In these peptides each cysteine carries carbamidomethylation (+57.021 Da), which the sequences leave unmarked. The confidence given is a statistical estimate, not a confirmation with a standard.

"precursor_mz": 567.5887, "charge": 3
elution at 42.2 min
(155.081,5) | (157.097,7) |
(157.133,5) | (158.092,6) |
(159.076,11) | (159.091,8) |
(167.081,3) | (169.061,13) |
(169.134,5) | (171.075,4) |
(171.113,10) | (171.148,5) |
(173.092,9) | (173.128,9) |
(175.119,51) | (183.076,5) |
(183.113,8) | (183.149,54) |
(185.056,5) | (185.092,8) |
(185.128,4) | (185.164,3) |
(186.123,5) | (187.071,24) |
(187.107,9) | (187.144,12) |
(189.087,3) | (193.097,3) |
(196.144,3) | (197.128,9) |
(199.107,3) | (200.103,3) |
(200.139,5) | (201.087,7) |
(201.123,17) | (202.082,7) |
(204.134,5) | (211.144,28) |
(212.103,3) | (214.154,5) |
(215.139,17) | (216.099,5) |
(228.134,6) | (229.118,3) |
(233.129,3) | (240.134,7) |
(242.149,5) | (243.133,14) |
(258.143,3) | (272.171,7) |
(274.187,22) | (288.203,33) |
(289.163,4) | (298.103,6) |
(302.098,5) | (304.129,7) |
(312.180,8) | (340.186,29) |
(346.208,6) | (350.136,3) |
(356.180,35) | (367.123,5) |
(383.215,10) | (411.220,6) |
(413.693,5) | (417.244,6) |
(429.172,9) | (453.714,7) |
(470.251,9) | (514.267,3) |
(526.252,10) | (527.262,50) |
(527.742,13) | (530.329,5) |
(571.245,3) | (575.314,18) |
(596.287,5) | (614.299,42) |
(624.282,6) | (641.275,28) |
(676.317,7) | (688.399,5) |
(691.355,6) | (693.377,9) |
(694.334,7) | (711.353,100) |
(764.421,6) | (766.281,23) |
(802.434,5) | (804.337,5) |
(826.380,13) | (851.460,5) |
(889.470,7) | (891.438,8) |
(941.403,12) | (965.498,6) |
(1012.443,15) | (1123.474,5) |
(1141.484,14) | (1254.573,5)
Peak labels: y1 +R = 175.119 | y2 +H = 312.180 | y3 +A = 383.215 | y4 +S = 470.251 | y5 +G = 527.262 | y6 +S = 614.299 | y7 +P = 711.353 | y7^2+ = 356.180 | y8 +D = 826.380 | y8^2+ = 413.693 | y9 +D = 941.403 | y10 +A = 1012.443 | y11 +E = 1141.484 | y11^2+ = 571.245 | y12 +L = 1254.573 | y13^2+ +P = 676.317 | b2 +EG = 187.071 | b3 +Y = 350.136 | y1-NH3 = 158.092 | y6-H2O = 596.287 | y7-NH3 = 694.334 | y11-H2O = 1123.474 | b2-H2O = 169.061 | b4-H2O = 429.172 | a2 = 159.076 | int. PS-CO = 157.097 | int. PS-H2O = 167.081 | int. EA-CO = 173.092 | int. EA-H2O = 183.076 | int. PL-CO = 183.149 | int. PS = 185.092 | int. EA = 201.087 | int. PL = 211.144 | int. LE-CO = 215.139 | int. GSA = 216.099 | int. LE = 243.133 | int. ADD = 302.098 | int. PLE = 340.186 | int. PLEAD = 526.252 | int. PLEADD = 641.275
Best match: EGYPLEADDPSGSAHR
Posterior probability: 0.99
PTMs: none; Calculated mass: 1699.7438 Da; Precursor error: +0.3 ppm; Share of listed intensity explained: 62%; Bond coverage: 14 of 15; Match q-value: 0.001; Measured neutral mass: 1699.744 Da

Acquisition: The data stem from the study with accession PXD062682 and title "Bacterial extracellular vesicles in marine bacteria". Experimental condition: organism: marine metagenome; setting: surface seawater, about 6 m depth, South Pacific Ocean. The proteins were cleaved with trypsin. The measurements used Q Exactive HF as the mass spectrometer and HCD for fragmentation.